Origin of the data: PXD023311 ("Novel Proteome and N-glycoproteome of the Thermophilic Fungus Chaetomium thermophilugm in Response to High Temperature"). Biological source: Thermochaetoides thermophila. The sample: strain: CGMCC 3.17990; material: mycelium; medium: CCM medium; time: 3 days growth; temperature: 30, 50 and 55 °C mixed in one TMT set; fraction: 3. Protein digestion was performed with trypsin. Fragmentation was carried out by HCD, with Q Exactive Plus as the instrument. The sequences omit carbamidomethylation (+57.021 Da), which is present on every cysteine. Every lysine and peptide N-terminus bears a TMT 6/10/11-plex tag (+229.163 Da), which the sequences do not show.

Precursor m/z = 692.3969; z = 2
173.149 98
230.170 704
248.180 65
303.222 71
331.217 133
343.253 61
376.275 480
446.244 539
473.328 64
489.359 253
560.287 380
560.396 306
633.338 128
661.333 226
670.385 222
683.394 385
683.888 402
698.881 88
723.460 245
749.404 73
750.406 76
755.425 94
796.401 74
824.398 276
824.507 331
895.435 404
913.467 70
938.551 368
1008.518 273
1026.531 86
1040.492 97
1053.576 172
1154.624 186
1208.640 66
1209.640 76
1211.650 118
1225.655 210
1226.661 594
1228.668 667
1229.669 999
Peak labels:
y1	376.275
y2	489.359
y3	560.396
y4	723.460
y5	824.507
y6	938.551
y7	1053.576
b1	331.217
b2	446.244
b3	560.287
b4	661.333
b5	824.398
b6	895.435
b7	1008.518
a1	303.222
a4	633.338
a5	796.401
precursor-H2O 2+	683.394
precursor-NH3 2+	683.888
intact tag	230.170
Match: TN[Deamidated]NTYALK
Reliability: firm, 98%
Other contenders: none close
Elemental formula: C56[13C]8H104N12[15N]2O19 | Error: -1.4 ppm | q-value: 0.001 | Organism: Chaetomium thermophilum